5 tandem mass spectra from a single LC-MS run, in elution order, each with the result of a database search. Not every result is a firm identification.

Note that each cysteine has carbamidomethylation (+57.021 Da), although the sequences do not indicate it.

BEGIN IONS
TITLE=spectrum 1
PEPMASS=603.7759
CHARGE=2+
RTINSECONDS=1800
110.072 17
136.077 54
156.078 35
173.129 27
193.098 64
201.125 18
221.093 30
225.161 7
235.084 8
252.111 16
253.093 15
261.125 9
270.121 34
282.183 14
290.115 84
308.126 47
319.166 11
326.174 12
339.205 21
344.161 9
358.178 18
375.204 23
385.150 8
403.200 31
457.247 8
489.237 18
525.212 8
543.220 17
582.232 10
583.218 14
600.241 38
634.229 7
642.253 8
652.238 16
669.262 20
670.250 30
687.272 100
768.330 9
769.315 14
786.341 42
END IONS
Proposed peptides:
1. GYSLVSGGTDNH (prob. 99%)
Annotation: 110.072 immonium H, 136.077 immonium Y, 156.078 y(1), 173.129 int(SL-28), 193.098 a(2), 201.125 int(SL), 221.093 b(2), 252.111 y(2)-18, 253.093 y(2)-17, 270.121 y(2), 290.115 b(3)-18, 308.126 b(3), 385.150 y(3), 403.200 b(4)-18, 525.212 y(5)-18, 543.220 y(5), 582.232 y(6)-18, 583.218 y(6)-17, 600.241 y(6), 669.262 y(7)-18, 670.250 y(7)-17, 687.272 y(7), 768.330 y(8)-18, 769.315 y(8)-17, 786.341 y(8)

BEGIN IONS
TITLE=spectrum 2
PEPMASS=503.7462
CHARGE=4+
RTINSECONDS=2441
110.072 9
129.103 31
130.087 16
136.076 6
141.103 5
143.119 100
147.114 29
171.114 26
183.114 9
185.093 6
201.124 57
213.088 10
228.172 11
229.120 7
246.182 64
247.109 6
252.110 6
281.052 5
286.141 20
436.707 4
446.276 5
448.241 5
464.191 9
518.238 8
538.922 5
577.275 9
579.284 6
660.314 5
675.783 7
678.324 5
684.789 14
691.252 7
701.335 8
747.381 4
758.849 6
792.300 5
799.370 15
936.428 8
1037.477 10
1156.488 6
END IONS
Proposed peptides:
1. GLDLPDGGHLTHGYMSDVK (prob. 99%)
Annotation: 110.072 immonium H, 129.103 y(1)-18, 130.087 y(1)-17, 136.076 immonium Y, 143.119 a(2), 147.114 y(1), 171.114 b(2), 185.093 int(PD-28), 201.124 int(LD-28), 213.088 int(PD), 228.172 y(2)-18, 229.120 int(LD), 246.182 y(2), 252.110 int(GGH), 286.141 b(3), 448.241 y(4), 464.191 int(PDGGH), 577.275 int(PDGGHL), 579.284 y(5), 701.335 y(13)(2+), 758.849 y(14)(2+), 799.370 y(7), 936.428 y(8), 1037.477 y(9)

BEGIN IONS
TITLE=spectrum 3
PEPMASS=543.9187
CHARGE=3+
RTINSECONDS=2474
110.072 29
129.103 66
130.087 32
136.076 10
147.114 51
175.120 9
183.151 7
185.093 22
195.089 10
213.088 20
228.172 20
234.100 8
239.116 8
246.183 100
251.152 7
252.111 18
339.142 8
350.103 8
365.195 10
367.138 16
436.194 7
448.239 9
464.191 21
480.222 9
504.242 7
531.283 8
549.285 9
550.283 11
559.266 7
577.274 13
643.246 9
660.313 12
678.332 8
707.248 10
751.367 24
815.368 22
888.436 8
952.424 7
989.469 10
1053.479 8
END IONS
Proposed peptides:
1. PDGGHLTHGYM[Oxidation]SDVK (prob. 99%)
Annotation: 110.072 immonium H, 129.103 y(1)-18, 130.087 y(1)-17, 136.076 immonium Y, 147.114 y(1), 185.093 a(2), 195.089 int(GH), 213.088 b(2), 228.172 y(2)-18, 239.116 int(TH), 246.183 y(2), 251.152 int(HL), 252.111 int(GGH), 350.103 int(M[Oxidation]SD), 365.195 int(GGHL), 367.138 int(DGGH), 436.194 a(5), 448.239 y(4), 464.191 b(5), 531.283 y(5)-64, 559.266 b(6)-18, 577.274 b(6), 660.313 b(7)-18, 678.332 b(7), 751.367 y(7)-64, 952.424 y(8), 989.469 y(9)-64, 1053.479 y(9)

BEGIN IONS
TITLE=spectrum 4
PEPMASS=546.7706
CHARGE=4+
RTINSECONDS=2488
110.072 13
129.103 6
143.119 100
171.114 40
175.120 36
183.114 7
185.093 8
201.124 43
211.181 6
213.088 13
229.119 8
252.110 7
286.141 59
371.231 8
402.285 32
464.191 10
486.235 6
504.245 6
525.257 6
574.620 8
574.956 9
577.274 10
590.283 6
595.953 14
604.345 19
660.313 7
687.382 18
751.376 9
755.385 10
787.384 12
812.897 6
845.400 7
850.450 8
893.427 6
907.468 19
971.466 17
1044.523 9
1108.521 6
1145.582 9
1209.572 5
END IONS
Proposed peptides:
1. GLDLPDGGHLTHGYM[Oxidation]SDVKR (prob. 99%)
Annotation: 110.072 immonium H, 143.119 a(2), 171.114 b(2), 175.120 y(1), 185.093 int(PD-28), 201.124 int(LD-28), 213.088 int(PD), 229.119 int(LD), 252.110 int(GGH), 286.141 b(3), 402.285 y(3), 464.191 int(PDGGH), 486.235 y(8)(2+), 504.245 y(18)(4+), 525.257 y(14)(3+), 577.274 int(PDGGHL), 595.953 y(16)(3+), 604.345 y(5), 687.382 y(6)-64, 751.376 y(6), 755.385 y(14)-64(2+), 787.384 y(14)(2+), 850.450 y(7)-64, 893.427 y(16)(2+), 907.468 y(8)-64, 971.466 y(8), 1044.523 y(9)-64, 1108.521 y(9), 1145.582 y(10)-64, 1209.572 y(10)

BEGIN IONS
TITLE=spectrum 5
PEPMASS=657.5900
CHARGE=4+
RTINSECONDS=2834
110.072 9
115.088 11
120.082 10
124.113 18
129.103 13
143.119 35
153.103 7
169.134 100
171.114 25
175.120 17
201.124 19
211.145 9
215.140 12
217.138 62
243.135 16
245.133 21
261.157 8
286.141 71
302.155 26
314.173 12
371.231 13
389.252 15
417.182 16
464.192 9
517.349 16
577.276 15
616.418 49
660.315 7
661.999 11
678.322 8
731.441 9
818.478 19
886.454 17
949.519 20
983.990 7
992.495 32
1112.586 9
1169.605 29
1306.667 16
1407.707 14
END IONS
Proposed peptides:
1. IMGLDLPDGGHLTHGFM[Oxidation]TDKKKIS (prob. 60%)
2. another sequence or form (prob. 40%)
Annotation: 110.072 immonium H, 120.082 immonium F, 201.124 y(2)-18, 217.138 a(2), 245.133 b(2), 286.141 int(GLD), 302.155 b(3), 417.182 int(MGLD), 464.192 int(PDGGH), 577.276 int(PDGGHL), 949.519 y(8)-17, 983.990 y(18)-18(2+)

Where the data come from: Species: Homo sapiens. Spectra were acquired by HCD fragmentation.